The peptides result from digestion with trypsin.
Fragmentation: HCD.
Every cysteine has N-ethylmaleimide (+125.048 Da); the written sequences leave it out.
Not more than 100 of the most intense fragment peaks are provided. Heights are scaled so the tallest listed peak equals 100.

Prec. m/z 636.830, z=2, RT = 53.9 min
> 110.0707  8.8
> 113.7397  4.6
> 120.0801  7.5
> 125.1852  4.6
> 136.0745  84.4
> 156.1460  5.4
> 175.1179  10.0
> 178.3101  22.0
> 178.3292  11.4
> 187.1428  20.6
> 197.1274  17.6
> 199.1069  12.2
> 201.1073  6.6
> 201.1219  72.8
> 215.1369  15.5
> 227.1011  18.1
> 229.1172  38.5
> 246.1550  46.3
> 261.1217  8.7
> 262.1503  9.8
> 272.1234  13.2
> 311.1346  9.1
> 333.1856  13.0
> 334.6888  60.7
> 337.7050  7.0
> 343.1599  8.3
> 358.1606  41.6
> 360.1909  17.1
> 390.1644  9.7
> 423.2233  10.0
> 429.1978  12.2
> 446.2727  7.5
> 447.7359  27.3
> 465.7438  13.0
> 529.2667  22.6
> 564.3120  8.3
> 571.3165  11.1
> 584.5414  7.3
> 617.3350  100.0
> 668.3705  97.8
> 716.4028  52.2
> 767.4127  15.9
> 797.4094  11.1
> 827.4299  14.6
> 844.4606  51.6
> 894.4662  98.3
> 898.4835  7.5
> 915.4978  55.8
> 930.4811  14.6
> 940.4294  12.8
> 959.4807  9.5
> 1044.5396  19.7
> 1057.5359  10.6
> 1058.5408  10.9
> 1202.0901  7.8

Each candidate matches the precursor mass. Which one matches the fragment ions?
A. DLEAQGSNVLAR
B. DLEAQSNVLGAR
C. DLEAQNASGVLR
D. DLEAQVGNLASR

Option D, DLEAQVGNLASR. The matched b and y ions number 9 for A, 9 for B, 8 for C and 12 for D.

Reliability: very strong
What each peak is: 175.1179: y1, 201.1219: a2, 229.1172: b2, 262.1503: y2, 333.1856: y3, 358.1606: b3, 429.1978: b4, 446.2727: y4, 617.3350: y6, 716.4028: y7, 827.4299: y8-NH3, 844.4606: y8, 915.4978: y9, 1044.5396: y10
Likely also present: LTYPEPPIDAR (2+), giving 215.1369: b2, 246.1550: y2, 571.3165: y5, 668.3705: y6, 797.4094: y7, 894.4662: y8